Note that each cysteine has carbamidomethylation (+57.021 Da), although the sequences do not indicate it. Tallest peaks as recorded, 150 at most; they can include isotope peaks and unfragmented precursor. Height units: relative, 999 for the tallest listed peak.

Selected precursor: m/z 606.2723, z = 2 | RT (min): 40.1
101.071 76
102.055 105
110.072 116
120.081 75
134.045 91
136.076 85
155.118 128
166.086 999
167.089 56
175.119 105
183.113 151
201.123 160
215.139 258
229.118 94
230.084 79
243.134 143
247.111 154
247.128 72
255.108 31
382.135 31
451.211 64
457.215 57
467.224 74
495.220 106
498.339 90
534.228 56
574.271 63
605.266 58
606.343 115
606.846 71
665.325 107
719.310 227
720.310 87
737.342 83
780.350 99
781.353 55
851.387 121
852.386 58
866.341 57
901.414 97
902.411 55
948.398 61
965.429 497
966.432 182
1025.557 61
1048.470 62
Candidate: VM[Oxidation]NADRFDLD (99%)
Molecular formula: C50H78N14O19S
Calculated monoisotopic mass: 1210.5288 Da
Precursor mass error: +1.0 ppm
Share of listed intensity explained: 26%
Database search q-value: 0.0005
Protein: Catalase-peroxidase (katG, Q31MN3)
Location: 711-720
Observed mass: 1210.530 Da
Residues the ladder does not order: V1-M2, R6-D8
Fragment assignments:
- imm F, 120.081
- y1, 134.045
- b2-CH4SO, 183.113
- y2-H2O, 229.118
- b2, 247.111
- y2, 247.128
- internal NADR, 457.215
- internal DRFD, 534.228
- prec-CH4SO²⁺, 574.271
- y5, 665.325
- y6, 780.350
- y6 13C, 781.353
- y7, 851.387
- y7 13C, 852.386
- b8-CH4SO, 901.414
- b8-CH4SO 13C, 902.411
- y9-CH4SO, 1048.470

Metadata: This one is from Synechococcus elongatus PCC 7942 = FACHB-805. The digest was prepared with trypsin. MS/MS acquired on Q Exactive.